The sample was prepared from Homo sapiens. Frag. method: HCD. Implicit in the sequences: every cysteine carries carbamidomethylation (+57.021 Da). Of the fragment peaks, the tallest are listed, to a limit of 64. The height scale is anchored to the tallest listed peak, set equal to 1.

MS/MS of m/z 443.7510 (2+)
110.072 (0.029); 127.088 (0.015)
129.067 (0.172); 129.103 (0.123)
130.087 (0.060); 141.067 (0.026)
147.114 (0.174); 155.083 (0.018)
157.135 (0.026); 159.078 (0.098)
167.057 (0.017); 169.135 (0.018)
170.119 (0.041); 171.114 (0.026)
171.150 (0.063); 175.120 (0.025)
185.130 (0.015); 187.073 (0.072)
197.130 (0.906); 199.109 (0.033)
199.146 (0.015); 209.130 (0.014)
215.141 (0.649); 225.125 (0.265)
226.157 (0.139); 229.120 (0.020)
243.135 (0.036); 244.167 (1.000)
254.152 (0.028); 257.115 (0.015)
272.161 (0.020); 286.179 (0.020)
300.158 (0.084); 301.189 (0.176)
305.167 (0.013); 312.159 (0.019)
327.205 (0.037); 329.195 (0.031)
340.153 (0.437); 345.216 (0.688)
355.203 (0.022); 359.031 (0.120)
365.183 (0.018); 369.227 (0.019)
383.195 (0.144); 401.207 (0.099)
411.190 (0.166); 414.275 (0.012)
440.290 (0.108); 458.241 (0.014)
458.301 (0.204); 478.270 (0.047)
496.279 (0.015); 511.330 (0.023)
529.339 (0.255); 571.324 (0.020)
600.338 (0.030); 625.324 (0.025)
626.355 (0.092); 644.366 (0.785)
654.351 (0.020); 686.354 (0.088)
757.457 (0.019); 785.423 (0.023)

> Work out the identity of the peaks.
{"y2": 244.167, "y6": 644.366, "y3": 345.216, "a2": 215.141, "b3-18": 340.153, "b2-18": 225.125, "y5": 529.339, "y4": 458.301, "y1": 147.114, "b4-18": 411.190, "y2-18": 226.157, "y1-18": 129.103, "y4-18": 440.290, "DAIT internal": 401.207, "DA-28 internal": 159.078, "y6-18": 626.355, "IDA internal": 300.158, "DA internal": 187.073, "y1-17": 130.087, "y3-18": 327.205, "b2": 243.135, "TP internal": 199.109, "AI-28 internal": 157.135, "TP-28 internal": 171.114, "b6-18": 625.324, "y5-18": 511.330, "AIT internal": 286.179, "ID internal": 229.120, "y7": 757.457, "AI internal": 185.130}

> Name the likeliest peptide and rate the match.
EIDAITPK
Estimated confidence: 99%

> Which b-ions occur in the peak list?
b2.

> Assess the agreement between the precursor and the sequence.
Theory gives m/z 443.7477; the error is then +7.5 ppm.

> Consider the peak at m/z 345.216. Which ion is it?
That's y3 at m/z 345.216, in other words the last 3 residues (TPK), charge 1+.